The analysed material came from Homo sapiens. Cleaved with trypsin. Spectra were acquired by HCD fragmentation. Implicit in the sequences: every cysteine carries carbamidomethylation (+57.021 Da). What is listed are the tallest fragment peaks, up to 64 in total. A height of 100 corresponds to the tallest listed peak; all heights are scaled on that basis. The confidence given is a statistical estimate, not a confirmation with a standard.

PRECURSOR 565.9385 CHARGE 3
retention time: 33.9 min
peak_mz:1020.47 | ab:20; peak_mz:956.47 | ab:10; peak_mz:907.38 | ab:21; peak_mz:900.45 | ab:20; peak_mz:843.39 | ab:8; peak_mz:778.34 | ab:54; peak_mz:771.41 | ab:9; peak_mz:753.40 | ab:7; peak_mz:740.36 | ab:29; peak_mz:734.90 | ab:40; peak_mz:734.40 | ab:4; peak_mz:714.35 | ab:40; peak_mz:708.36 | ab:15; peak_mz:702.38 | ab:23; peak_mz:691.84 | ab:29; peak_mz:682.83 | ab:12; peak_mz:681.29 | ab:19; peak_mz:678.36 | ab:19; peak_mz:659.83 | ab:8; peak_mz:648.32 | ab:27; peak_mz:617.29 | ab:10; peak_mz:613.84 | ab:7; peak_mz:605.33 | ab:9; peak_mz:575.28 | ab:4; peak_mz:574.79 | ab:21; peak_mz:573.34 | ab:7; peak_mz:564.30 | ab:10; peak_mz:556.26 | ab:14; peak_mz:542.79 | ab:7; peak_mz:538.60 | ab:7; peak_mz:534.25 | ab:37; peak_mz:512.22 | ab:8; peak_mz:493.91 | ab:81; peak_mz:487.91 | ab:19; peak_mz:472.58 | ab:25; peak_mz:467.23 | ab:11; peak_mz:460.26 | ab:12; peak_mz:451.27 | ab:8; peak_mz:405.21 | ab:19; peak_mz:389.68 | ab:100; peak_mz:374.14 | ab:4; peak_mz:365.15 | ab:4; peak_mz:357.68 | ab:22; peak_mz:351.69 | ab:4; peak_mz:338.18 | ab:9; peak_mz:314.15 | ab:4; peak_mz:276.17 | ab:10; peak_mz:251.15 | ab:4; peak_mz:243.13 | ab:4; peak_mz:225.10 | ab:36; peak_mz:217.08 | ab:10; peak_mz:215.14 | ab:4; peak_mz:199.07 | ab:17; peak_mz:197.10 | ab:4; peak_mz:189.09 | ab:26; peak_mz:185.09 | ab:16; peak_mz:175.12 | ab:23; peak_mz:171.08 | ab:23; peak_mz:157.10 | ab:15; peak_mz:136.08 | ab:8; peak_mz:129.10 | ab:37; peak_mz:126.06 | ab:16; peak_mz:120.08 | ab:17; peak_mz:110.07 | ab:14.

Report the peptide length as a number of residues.
It contains 14 residues.

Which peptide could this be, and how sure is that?
ESPSFKLEPM(ox)ETER
P(correct): 0.99

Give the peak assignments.
175.12 y1, 405.21 y3, 534.25 y4, 681.29 y5, 778.34 y6, 389.68 y6++, 907.38 y7, 1020.47 y8, 574.79 y9++, 648.32 y10++, 691.84 y11++, 740.36 y12++, 493.91 y12+++, 217.08 b2, 617.29 y5-CH4SO, 714.35 y6-CH4SO, 357.68 y6-CH4SO++, 843.39 y7-CH4SO, 956.47 y8-CH4SO, 542.79 y9-CH4SO++, 659.83 y11-CH4SO++, 682.83 y11-H2O++, 708.36 y12-CH4SO++, 199.07 b2-H2O, 771.41 b7-H2O, 900.45 b8-H2O, 189.09 a2, 157.10 int SP-CO, 185.09 int SP, 215.14 int LE-CO, 243.13 int LE, 276.17 int FK, 374.14 int EPM(ox), 460.26 int PSFK, 573.34 int PSFKL, 702.38 int PSFKLE, 120.08 F immonium